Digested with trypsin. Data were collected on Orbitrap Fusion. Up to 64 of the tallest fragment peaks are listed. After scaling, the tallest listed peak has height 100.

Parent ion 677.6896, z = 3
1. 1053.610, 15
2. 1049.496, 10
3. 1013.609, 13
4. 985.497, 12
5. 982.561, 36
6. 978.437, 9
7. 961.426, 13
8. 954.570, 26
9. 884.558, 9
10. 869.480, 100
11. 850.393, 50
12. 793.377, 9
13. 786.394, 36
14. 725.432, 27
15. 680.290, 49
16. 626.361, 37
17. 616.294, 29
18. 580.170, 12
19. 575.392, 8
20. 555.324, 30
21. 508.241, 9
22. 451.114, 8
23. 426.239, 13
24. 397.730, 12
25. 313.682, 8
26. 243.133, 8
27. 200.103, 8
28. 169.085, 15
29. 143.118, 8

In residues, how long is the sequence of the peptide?
It contains 20 residues.

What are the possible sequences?
RGIIDAVSGIAQGLGDDM(ox)VK (0.99)

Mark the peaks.
- int AQ, 200.103
- b6^2, 313.682
- b8-H2O^2, 397.730
- b9-H2O^2, 426.239
- y4, 508.241
- b5, 555.324
- y6-CH4SO, 616.294
- b6, 626.361
- y6, 680.290
- b7, 725.432
- y8-CH4SO, 786.394
- y7, 793.377
- y8, 850.393
- b9, 869.480
- a10, 954.570
- y9-NH3, 961.426
- y9, 978.437
- b10, 982.561
- y10-CH4SO, 985.497
- y10, 1049.496
- b11, 1053.610

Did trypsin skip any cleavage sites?
Missed cleavage count: 1; located after R1.

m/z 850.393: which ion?
m/z 850.393 is y8: the last 8 residues (GLGDDMVK), charge 1+.

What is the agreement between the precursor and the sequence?
Taking 677.6895 as the calculated m/z, the error equals +0.2 ppm.